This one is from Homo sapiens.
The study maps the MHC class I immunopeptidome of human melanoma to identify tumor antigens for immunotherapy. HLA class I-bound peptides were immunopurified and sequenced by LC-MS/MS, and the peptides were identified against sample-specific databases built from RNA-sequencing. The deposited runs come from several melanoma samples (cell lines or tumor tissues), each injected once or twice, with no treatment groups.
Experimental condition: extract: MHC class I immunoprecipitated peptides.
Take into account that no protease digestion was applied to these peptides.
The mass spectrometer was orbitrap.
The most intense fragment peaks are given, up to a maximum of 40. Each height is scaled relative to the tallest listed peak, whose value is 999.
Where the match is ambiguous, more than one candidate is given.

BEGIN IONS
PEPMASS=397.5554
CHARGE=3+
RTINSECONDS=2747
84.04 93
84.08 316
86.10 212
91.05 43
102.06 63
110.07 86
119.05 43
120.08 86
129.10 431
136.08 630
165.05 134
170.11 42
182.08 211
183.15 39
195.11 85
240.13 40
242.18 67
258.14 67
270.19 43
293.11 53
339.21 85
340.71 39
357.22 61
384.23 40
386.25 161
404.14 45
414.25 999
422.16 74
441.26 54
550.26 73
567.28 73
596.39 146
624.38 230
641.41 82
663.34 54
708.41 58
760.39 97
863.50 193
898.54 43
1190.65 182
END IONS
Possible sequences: {"RLSGPLKEQY": "99%"}
Chemical formula: C53H87N15O16 | Monoisotopic mass: 1189.6455 Da | Error: -1.0 ppm | Bond coverage: 6 of 9 | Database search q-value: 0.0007 | Species: Homo sapiens
Ions assigned: 182.08 -> y1, 567.28 -> y4, 270.19 -> b2, 357.22 -> b3, 414.25 -> b4, 624.38 -> b6, 441.26 -> b8(2+), 293.11 -> y2-17, 422.16 -> y3-17, 550.26 -> y4-17, 663.34 -> y5-17, 760.39 -> y6-17, 339.21 -> b3-18, 170.11 -> b3-18(2+), 863.50 -> b8-18, 386.25 -> a4, 596.39 -> a6, 1190.65 -> precursor, 240.13 -> internal KE-18, 242.18 -> internal LK, 258.14 -> internal KE, 84.04 -> imm. E-18, 84.08 -> imm. K-17, 86.10 -> imm. L/I, 102.06 -> imm. E, 136.08 -> imm. Y